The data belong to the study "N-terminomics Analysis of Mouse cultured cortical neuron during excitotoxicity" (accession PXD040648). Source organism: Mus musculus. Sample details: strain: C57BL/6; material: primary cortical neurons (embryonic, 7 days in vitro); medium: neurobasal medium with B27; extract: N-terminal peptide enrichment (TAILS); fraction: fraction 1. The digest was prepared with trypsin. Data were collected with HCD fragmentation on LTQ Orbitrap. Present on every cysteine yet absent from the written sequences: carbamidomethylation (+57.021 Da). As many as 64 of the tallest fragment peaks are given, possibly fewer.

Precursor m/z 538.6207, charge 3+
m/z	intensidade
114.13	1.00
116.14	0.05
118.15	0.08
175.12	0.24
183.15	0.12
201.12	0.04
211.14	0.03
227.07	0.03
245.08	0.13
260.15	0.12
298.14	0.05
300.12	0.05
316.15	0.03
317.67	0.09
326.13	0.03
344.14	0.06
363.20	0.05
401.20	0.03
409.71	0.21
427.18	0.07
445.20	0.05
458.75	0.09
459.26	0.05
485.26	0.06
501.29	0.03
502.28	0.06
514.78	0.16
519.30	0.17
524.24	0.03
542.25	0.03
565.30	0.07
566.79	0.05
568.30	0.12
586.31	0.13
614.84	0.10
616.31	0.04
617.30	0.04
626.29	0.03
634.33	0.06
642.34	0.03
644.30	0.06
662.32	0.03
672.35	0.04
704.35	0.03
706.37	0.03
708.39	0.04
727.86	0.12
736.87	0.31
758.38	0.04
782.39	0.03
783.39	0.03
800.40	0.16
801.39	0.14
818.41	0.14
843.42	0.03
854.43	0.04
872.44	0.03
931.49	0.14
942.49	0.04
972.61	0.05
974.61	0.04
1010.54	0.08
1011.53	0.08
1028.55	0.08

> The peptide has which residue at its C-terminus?
Arginine [R].

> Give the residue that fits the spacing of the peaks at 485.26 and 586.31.
Here the gap is 101.05, a match for threonine (T) with its residue mass of 101.05.

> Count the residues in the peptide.
Residues: 14.

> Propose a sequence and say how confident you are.
(me2)-IEDVTPIPSDSTRR
Match confidence: 90%

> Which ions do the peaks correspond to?
y1 at 175.12, y4 at 519.30, y4^2+ at 260.15, y5 at 634.33, y5^2+ at 317.67, y7 at 818.41, y7^2+ at 409.71, y8 at 931.49, y9 at 1028.55, y9^2+ at 514.78, y10^2+ at 565.30, y11^2+ at 614.84, y12^2+ at 672.35, y13^2+ at 736.87, b4 at 485.26, b5 at 586.31, y4-H2O at 501.29, y4-NH3 at 502.28, y5-H2O at 616.31, y5-NH3 at 617.30, y7-H2O at 800.40, y7-NH3 at 801.39, y7-NH3^2+ at 401.20, y9-H2O at 1010.54, y9-NH3 at 1011.53, y13-H2O^2+ at 727.86, b5-H2O at 568.30, a1 at 114.13, internal-PI-CO at 183.15, internal-VT at 201.12, internal-PI at 211.14, internal-ED-H2O at 227.07, internal-ED at 245.08, internal-DVT-H2O at 298.14, internal-PSD at 300.12, internal-DVT at 316.15, internal-EDV-H2O at 326.13, internal-EDV at 344.14, internal-EDVT at 445.20, internal-PSDSTR at 644.30

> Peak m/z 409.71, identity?
The ion y7^2+ gives the peak at m/z 409.71; it corresponds to the last 7 residues (PSDSTRR), charge 2+.

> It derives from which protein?
Small ribosomal subunit protein uS11 (Rps14, P62264), residues 129 to 142.

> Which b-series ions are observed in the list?
b4 and b5.